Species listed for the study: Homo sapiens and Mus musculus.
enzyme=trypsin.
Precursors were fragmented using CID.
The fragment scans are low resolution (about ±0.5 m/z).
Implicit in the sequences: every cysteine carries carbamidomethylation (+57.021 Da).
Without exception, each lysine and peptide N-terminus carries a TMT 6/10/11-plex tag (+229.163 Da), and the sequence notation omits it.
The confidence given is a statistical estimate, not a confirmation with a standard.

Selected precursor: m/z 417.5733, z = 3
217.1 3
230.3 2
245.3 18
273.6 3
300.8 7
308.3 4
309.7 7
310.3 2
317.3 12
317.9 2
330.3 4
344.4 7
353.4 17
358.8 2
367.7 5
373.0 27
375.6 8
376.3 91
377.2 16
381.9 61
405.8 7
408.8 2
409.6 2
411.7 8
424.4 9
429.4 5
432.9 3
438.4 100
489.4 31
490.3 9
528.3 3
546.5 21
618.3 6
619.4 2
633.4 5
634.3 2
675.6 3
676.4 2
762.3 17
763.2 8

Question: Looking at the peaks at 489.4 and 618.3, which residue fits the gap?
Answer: The separation is 128.9, consistent with glutamate (E) at residue mass 129.0.

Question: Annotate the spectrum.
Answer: 245.3 (b3^2) | 300.8 (b4-18^2) | 308.3 (y4-18^2) | 309.7 (b4^2) | 317.3 (y4^2) | 344.4 (b5-18^2) | 353.4 (b5^2) | 373.0 (y5-18^2) | 376.3 (y1) | 377.2 (y1 M+1) | 381.9 (y5^2) | 411.7 (precursor-18^3) | 429.4 (b7-18^2) | 438.4 (b7^2) | 489.4 (b3) | 490.3 (b3 M+1) | 546.5 (y3) | 618.3 (b4) | 619.4 (b4 M+1) | 633.4 (y4) | 634.3 (y4 M+1) | 762.3 (y5) | 763.2 (y5 M+1)

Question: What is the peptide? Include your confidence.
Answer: GSDESIGK [high, 85%]

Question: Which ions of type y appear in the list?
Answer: y1, y3, y4 and y5.

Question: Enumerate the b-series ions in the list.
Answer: b3, b4, b5 and b7.

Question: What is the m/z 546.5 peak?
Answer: The ion observed at m/z 546.5 is y3. It represents the last 3 residues (IGK), charge 1+.

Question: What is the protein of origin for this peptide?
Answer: Protein NEDD1 (NEDD1, Q8NHV4, Homo sapiens), residues 422 to 429.